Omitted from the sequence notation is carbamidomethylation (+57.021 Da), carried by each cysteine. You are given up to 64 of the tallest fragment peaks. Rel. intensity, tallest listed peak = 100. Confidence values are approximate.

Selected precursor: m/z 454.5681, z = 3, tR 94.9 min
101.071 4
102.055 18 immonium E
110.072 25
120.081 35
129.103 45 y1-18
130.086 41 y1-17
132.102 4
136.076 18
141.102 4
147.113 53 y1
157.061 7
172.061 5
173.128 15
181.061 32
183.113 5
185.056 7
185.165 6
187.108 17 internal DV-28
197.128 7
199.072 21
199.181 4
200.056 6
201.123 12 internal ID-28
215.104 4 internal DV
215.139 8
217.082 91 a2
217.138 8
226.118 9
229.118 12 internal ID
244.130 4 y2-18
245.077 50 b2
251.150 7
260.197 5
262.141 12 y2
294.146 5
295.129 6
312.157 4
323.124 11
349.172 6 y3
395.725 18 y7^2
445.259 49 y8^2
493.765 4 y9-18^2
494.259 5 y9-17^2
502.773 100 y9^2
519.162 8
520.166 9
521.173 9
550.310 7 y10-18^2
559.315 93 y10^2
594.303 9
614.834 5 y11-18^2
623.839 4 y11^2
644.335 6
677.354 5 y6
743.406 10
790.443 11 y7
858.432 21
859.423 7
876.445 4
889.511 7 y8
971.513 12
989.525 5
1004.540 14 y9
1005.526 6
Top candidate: DEIDVLRATSDK (secure, 99%)
Molecular formula: C56H96N16O23 | Explained intensity: 65% | Bonds covered: 9 of 11 | From protein: Protein Hook homolog 1 (HOOK1, Q9UJC3) | Precursor neutral mass: 1360.682 Da

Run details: The sample is from Homo sapiens. Conditions of this sample: method: Q Exactive, LC-MS/MS. Digested with trypsin. Dissociation method: HCD.